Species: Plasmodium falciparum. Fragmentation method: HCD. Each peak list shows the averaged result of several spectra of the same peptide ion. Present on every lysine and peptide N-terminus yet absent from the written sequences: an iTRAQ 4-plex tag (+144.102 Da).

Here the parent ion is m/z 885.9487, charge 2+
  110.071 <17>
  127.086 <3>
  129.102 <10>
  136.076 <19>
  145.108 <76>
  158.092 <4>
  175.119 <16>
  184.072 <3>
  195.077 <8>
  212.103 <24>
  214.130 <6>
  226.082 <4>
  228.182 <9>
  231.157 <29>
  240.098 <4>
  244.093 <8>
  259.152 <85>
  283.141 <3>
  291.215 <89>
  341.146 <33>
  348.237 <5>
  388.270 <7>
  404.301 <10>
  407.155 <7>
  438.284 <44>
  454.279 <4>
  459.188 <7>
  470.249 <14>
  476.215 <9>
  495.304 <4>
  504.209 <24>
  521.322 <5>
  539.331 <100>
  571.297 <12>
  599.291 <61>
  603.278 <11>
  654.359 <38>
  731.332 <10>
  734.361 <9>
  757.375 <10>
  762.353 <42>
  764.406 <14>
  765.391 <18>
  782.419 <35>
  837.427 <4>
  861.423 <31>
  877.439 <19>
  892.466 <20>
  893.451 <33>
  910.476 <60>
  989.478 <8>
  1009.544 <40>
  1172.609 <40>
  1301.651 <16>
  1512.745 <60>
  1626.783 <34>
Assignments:
291.22,y1 +K
438.28,y2 +F
539.33,y3 +T
654.36,y4 +D
782.42,y5 +Q
910.48,y6 +Q
1009.54,y7 +V
1172.61,y8 +Y
1301.65,y9 +E
1512.75,y11 +PN
259.15,b1 +N
470.25,b3 +PN
599.29,b4 +E
762.35,b5 +Y
861.42,b6 +V
989.48,b7 +Q
521.32,y3-H2O
764.41,y5-H2O
765.39,y5-NH3
892.47,y6-H2O
893.45,y6-NH3
231.16,a1
571.30,a4
734.36,a5
877.44,prec-NH3 2+
212.10,PN internal
226.08,NE-H2O internal
244.09,NE internal
341.15,PNE internal
407.16,NEY internal
504.21,PNEY internal
603.28,PNEYV internal
731.33,PNEYVQ internal
136.08,Imm-Y
145.11,tag ion
Best candidate: NPNEYVQQDTFK (confidence 0.99)
Chemical formula: C73[13C]6H119N19[15N]2O25
Theoretical neutral mass: 1769.8828 Da
Share of listed intensity explained: 86%